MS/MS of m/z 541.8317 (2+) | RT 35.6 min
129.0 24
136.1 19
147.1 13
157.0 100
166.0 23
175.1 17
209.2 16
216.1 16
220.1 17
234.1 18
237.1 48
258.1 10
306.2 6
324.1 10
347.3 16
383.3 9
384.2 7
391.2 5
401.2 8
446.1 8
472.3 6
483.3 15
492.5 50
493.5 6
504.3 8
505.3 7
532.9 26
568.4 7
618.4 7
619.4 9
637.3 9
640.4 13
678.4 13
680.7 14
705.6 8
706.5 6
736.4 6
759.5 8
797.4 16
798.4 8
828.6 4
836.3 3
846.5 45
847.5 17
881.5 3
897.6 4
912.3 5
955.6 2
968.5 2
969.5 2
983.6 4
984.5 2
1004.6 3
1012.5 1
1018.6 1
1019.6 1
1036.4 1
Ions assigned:
147.1  y1 +K
234.1  y2 +S
347.3  y3 +L
759.5  y7
846.5  y8 +S
983.6  y9 +H
492.5  y9++
237.1  b2 +VH
324.1  b3 +S
637.3  b6 +LSL
736.4  b7 +V
129.0  y1-H2O
216.1  y2-H2O
828.6  y8-H2O
483.3  y9-H2O++
220.1  b2-NH3
306.2  b3-H2O
619.4  b6-H2O
209.2  a2
532.9  precursor-H2O++
847.5  y8 13C
984.5  y9 13C
Peptide call: VHSLSLVLSK - 0.99
Mods: none
Mass error: -0.6 ppm
Bond coverage: 7 of 9
Species: Mus musculus

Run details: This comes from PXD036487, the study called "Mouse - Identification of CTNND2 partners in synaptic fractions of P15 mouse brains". The specimen is from Mus musculus. Digestion enzyme: trypsin. Which instrument and fragmentation? Orbitrap Fusion and HCD. MS2 resolution: low (0.5 m/z tolerance).